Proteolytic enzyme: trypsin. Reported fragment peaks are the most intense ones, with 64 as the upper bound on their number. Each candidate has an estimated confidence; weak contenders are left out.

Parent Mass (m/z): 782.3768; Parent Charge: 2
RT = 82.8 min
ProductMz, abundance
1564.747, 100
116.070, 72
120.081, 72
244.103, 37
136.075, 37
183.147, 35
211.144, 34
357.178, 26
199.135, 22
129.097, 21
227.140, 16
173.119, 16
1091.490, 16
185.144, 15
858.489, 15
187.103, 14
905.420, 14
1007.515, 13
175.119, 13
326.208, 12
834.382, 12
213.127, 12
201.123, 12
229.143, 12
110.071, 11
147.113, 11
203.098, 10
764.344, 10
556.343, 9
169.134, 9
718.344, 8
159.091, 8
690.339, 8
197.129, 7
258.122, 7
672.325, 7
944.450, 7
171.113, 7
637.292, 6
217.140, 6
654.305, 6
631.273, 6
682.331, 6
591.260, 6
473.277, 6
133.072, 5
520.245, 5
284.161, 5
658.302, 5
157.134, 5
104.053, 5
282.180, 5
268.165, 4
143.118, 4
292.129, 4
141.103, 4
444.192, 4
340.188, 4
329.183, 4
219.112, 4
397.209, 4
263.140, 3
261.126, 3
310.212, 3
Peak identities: y1 = 116.070, imm(F) = 120.081, imm(Y) = 136.075, imm(W) = 159.091, y2-H2O = 211.144, y3 = 326.208, a3 = 329.183, b3 = 357.178, int WAGE = 444.192, y4 = 473.277, b4 = 520.245, b5-NH3 = 631.273, b6 = 834.382, b7 = 905.420, b9 = 1091.490
Possible sequences: {"NEIYQWAGEFPLP": 0.99}
Modified residues: none | Formula: C75H102N16O21 | Calculated mass: 1562.7405 Da | Precursor mass error: -1.0 ppm | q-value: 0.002